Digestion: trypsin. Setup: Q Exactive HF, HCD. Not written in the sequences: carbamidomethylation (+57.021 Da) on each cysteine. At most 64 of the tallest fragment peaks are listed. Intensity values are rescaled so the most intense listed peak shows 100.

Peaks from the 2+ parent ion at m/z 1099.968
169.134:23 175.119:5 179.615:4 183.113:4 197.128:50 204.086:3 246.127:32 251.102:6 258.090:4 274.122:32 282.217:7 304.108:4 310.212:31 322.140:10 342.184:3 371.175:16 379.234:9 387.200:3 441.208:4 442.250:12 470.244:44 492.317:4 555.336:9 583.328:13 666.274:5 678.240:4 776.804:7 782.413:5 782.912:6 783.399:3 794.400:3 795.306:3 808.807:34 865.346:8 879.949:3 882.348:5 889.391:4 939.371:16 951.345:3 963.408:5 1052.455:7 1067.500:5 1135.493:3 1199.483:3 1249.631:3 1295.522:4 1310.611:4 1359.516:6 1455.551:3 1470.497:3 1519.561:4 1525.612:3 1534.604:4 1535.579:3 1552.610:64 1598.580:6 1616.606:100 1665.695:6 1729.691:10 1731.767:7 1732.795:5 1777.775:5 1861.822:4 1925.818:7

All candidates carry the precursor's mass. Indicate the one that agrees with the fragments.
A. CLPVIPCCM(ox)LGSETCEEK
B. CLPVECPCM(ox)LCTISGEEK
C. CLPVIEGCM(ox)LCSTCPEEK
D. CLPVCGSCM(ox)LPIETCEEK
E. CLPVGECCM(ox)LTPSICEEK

CLPVIPCCM(ox)LGSETCEEK (A).

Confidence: 0.99
Annotation: 169.134 is int. PV-CO, 197.128 is int. PV, 246.127 is a2, 258.090 is int. PC, 274.122 is b2, 310.212 is int. LPV, 371.175 is b3, 442.250 is a4, 470.244 is b4, 555.336 is a5, 583.328 is b5, 666.274 is y5, 678.240 is int. PCCM(ox)L, 776.804 is y13-CH4SO++, 808.807 is y13++, 865.346 is y14++, 882.348 is y7, 939.371 is y8, 963.408 is y16++, 1052.455 is y9, 1135.493 is y10-CH4SO, 1199.483 is y10, 1295.522 is y11-CH4SO, 1359.516 is y11, 1455.551 is y12-CH4SO, 1519.561 is y12, 1552.610 is y13-CH4SO, 1598.580 is y13-H2O, 1616.606 is y13, 1665.695 is y14-CH4SO, 1729.691 is y14, 1861.822 is y16-CH4SO, 1925.818 is y16